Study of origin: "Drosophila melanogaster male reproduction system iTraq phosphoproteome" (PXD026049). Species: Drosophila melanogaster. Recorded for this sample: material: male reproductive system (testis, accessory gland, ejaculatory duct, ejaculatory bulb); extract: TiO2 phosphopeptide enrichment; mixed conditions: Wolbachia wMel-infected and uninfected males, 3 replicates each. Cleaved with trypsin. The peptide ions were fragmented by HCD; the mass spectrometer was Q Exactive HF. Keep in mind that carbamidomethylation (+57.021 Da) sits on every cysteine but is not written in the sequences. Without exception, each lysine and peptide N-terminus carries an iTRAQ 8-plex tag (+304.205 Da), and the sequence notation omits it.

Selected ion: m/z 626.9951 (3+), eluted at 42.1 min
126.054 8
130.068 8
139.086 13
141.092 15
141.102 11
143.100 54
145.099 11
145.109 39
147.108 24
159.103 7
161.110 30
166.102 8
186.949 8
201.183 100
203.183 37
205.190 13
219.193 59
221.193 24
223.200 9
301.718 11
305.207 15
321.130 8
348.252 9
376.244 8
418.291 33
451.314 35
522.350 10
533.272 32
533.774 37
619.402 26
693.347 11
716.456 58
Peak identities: 451.31 is y1; 522.35 is y2; 619.40 is y3; 716.46 is y4; 418.29 is b1; 693.35 is b3; 533.27 is b6-H3PO4²⁺; 305.21 is tag ion; 533.77 is b6-H3PO4²⁺ iso1
Plausible peptides: {"LCDRFS(ph)PPAK": "high, 99%"}
PTMs: phosphorylation on S6 | Calculated monoisotopic mass: 1877.9684 Da | Mass error: -2.6 ppm | Source protein: GH09088p (Dmel\CG6304, Q9VJF6) | Species: Drosophila melanogaster | Residues the ladder does not order: C2-D3, R4-S6